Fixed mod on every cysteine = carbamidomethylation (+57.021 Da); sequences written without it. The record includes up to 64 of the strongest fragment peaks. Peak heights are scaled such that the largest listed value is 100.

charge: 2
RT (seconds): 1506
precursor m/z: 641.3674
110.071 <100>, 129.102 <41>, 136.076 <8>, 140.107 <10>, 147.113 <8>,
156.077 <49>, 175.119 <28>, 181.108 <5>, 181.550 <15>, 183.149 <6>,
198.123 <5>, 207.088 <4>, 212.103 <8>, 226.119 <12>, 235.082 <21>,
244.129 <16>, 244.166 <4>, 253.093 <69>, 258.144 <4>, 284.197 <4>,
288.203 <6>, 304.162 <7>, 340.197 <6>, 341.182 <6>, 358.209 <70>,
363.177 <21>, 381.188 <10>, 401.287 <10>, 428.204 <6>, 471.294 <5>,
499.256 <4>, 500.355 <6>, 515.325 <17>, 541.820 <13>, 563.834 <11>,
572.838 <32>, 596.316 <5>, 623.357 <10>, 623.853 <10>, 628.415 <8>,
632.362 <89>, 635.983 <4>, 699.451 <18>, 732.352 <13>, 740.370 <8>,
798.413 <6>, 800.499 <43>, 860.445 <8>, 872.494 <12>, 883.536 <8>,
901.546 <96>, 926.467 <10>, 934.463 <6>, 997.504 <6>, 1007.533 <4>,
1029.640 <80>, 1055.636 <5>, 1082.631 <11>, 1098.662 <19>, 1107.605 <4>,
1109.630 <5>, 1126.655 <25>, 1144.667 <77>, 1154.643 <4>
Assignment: HN[+0.9840]KTTAQVLIR (prob. 99%)
Chemical formula: C55H96N18O17; Precursor mass error: +0.1 ppm; Intensity explained: 64%; Backbone bonds with an ion: 10 of 10; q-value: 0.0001; Species: Homo sapiens; Residues the ladder does not order: none
Interpreted peaks: y1 175.12, y2 288.20, y3 401.29, y4 500.36, y5 628.42, y6 699.45, y7 800.50, y8 901.55, y9 1029.64, y9++ 515.33, y10 1144.67, y10++ 572.84, b2 253.09, b3 381.19, b10 1107.61, y8-H2O 883.54, y10-H2O 1126.66, y10-H2O++ 563.83, b2-H2O 235.08, b3-H2O 363.18, parent-H2O++ 632.36, internal N[+0.9840]K 244.13, H immonium 110.07

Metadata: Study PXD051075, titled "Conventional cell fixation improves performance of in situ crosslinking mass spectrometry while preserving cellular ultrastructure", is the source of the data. Species listed for the study: Escherichia coli and Homo sapiens. Sample conditions: strain: A549; material: cells; treatment: no fixation; dose: 1 mM labeling reagent; time: 30 min labeling; medium: Ham's F-12K with 10% FBS. Enzyme: trypsin. Instrument used: Orbitrap Eclipse. Fragmentation used: HCD.